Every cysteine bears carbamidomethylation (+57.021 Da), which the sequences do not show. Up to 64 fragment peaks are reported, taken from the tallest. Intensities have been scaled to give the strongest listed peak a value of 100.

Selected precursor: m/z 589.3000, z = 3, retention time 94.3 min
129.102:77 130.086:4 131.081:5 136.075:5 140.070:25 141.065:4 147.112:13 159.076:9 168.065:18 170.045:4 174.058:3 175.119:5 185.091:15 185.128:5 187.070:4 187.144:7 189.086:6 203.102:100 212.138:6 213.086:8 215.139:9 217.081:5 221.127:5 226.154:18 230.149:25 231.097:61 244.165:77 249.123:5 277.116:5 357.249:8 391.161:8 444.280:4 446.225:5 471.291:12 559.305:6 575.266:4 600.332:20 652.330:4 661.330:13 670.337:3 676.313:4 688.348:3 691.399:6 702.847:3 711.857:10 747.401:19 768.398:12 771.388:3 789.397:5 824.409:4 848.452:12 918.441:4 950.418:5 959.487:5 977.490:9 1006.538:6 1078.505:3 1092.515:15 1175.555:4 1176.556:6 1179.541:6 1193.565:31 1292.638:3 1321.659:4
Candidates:
1. TEITKTDETFENLPK (prob. 99%)
PTMs: none; Molecular formula: C77H124N18O29; Calculated mass: 1764.8782 Da; Measured neutral mass: 1764.878 Da; Order taken from the database: T1-E2
Fragment annotation: y1-H2O at 129.102, y1-NH3 at 130.086, y1 at 147.112, int. IT-CO at 187.144, int. TD-CO at 189.086, a2 at 203.102, int. TK-H2O at 212.138, b2-H2O at 213.086, int. IT at 215.139, int. TD at 217.081, int. TF-CO at 221.127, y2-H2O at 226.154, int. TK at 230.149, b2 at 231.097, y2 at 244.165, int. TF at 249.123, int. FE at 277.116, y3 at 357.249, int. FEN at 391.161, int. ITKT at 444.280, int. TKTD at 446.225, y4 at 471.291, b10-NH3^2+ at 575.266, y5 at 600.332, y11-H2O^2+ at 652.330, y11^2+ at 661.330, y12-H2O^2+ at 702.847, y12^2+ at 711.857, y6 at 747.401, y13^2+ at 768.398, b7-H2O at 771.388, b7 at 789.397, y14-NH3^2+ at 824.409, y7 at 848.452, b8 at 918.441, y8-H2O at 959.487, y8 at 977.490, y9 at 1092.515, y10-H2O at 1175.555, y10-H2O 13C at 1176.556, y10 at 1193.565, y11 at 1321.659

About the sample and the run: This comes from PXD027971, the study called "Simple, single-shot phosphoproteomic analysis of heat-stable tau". Species in the dataset: Macaca mulatta and Rattus norvegicus. The digesting enzyme was trypsin. Tandem mass spectra were obtained on Q Exactive.